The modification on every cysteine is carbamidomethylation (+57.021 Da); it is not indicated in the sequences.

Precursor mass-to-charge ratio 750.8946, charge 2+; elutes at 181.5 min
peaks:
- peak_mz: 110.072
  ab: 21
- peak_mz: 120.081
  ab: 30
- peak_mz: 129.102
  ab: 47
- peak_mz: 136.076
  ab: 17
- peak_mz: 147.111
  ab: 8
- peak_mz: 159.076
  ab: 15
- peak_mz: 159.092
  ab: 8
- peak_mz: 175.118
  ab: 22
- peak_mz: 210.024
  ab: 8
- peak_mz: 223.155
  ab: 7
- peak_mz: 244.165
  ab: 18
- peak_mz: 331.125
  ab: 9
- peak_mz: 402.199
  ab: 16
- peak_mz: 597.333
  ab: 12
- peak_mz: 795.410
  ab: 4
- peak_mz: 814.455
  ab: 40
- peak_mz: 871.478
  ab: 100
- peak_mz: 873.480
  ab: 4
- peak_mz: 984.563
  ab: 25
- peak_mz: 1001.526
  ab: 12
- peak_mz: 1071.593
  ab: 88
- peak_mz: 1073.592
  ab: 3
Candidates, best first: {"SADGVSLGPMLQGLR": "99%"}
Theoretical neutral mass: 1499.7766 Da
Mass error: -1.3 ppm
Bonds covered: 7 of 14
Source protein: Phosphate acetyltransferase (pta, Q88PS4)
Position in protein: 651-665
Species: Pseudomonas putida
Annotation:
m/z 159.076: b2
m/z 175.118: y1
m/z 331.125: b4
m/z 814.455: y7
m/z 871.478: y8
m/z 984.563: y9
m/z 1071.593: y10

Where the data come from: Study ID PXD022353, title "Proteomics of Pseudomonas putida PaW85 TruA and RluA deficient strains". The sample originates from Pseudomonas putida KT2440. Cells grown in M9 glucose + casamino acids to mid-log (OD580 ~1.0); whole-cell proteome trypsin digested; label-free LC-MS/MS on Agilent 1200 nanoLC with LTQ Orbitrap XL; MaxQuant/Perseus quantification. Sample details: strain: PaW85 (KT2440 isogenic); material: whole cells; genotype: wild type; medium: M9 glucose + casamino acids; time: mid-log phase. The enzyme used for digestion was trypsin. Measured on LTQ Orbitrap XL.